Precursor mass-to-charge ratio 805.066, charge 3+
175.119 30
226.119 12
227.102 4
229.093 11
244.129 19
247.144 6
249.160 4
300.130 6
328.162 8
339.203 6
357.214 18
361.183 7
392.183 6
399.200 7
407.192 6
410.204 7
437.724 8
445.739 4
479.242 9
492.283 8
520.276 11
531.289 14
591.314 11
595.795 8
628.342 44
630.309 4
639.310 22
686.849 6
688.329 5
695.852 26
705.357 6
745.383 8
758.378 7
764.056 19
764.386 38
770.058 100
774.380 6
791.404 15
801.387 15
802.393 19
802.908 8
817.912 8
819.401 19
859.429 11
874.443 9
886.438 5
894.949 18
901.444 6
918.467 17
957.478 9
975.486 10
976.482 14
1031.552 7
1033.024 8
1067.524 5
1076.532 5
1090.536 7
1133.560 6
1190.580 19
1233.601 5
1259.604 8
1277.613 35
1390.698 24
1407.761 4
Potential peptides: unidentified
Precursor neutral mass: 2412.176 Da

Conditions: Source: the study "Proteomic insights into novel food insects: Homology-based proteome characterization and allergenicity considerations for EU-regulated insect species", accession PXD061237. Recorded for this sample: material: dried whole insect powder. Digestion: trypsin. Instrument | Q Exactive HF.